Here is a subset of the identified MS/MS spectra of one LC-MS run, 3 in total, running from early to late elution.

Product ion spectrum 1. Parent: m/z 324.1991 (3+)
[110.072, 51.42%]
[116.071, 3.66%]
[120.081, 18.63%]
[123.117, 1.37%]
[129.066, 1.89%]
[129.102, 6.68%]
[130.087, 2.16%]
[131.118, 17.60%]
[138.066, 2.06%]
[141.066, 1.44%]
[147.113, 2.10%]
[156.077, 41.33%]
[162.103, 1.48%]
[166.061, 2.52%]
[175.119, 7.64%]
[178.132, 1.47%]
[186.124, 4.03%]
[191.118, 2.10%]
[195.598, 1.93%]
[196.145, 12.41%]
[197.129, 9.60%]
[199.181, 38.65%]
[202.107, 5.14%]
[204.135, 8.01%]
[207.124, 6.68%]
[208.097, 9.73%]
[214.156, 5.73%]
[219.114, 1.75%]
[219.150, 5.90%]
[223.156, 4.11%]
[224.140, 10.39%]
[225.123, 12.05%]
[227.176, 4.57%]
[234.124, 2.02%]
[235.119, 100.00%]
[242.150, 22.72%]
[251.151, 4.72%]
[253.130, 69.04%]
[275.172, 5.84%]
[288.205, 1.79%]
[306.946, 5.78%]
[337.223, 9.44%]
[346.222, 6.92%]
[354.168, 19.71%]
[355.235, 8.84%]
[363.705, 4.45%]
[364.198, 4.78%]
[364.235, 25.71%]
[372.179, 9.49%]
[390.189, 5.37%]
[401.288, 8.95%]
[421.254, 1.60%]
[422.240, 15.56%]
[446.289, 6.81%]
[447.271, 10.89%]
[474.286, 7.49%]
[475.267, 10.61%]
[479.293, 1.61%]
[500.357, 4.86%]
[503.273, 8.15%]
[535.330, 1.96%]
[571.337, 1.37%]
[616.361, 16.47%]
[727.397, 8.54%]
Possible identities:
- ILQLLHPH - 0.99
Elemental formula: C46H75N13O10
Theoretical neutral mass: 969.5760 Da
Species: Homo sapiens
Ion assignments: y1 +H (156.077) | y2 +P (253.130) | y3 +H (390.189) | y3 2+ (195.598) | y4 +L (503.273) | y5 +L (616.361) | b2 +IL (227.176) | b3 +Q (355.235) | y1-H2O (138.066) | y2-H2O (235.119) | y3-H2O (372.179) | y6-NH3 (727.397) | y6-NH3 2+ (364.198) | b3-H2O (337.223) | a2 (199.181) | internal LLH (364.235) | Imm-H (110.072)

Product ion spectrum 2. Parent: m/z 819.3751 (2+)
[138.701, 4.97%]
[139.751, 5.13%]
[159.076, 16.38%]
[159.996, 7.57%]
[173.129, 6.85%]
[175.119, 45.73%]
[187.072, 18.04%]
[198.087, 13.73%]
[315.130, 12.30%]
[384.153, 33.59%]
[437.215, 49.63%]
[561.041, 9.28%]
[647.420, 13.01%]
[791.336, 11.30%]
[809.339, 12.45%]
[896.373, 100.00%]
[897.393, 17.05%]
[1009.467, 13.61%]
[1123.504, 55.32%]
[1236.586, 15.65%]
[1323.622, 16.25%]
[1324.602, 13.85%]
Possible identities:
- DAQSLNLSQEDFDR - 0.99
Elemental formula: C67H104N20O28
Theoretical neutral mass: 1636.7329 Da
Species: Homo sapiens
Ion assignments: y1 +R (175.119) | y3 +FD (437.215) | y6 +QED (809.339) | y7 +S (896.373) | y8 +L (1009.467) | y9 +N (1123.504) | y10 +L (1236.586) | y11 +S (1323.622) | b2 +DA (187.072) | b3 +Q (315.130) | y6-H2O (791.336) | b4-H2O (384.153) | a2 (159.076)

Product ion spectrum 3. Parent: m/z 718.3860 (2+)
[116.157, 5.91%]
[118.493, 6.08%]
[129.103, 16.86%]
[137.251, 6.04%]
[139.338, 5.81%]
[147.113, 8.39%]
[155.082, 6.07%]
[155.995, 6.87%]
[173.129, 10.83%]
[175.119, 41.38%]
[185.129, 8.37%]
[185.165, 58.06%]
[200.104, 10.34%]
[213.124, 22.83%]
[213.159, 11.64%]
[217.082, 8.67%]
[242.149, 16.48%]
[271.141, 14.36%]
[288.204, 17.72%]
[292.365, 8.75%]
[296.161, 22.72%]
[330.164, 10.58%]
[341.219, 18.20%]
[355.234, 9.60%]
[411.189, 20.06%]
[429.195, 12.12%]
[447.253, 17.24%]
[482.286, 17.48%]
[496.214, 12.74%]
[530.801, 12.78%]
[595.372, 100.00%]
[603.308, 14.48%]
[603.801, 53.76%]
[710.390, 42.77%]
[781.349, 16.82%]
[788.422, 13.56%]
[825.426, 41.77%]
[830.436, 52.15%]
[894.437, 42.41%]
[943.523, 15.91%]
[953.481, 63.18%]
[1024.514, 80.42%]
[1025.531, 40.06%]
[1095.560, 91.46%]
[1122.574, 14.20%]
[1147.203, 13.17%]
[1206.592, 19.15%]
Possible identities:
- VLQAAQDDLGHLR - 0.99
Elemental formula: C61H102N20O20
Theoretical neutral mass: 1434.7579 Da
Species: Homo sapiens
Ion assignments: y1 +R (175.119) | y2 +L (288.204) | y4 +GH (482.286) | y5 +L (595.372) | y6 +D (710.390) | y7 +D (825.426) | y8 +Q (953.481) | y9 +A (1024.514) | y10 +A (1095.560) | b2 +VL (213.159) | b3 +Q (341.219) | y11-NH3 (1206.592) | y11-H2O 2+ (603.308) | y11-NH3 2+ (603.801) | a2 (185.165) | internal QA (200.104) | internal LQ (242.149) | internal QAA (271.141)

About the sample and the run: The sample was obtained from Homo sapiens. The spectra were recorded with HCD fragmentation.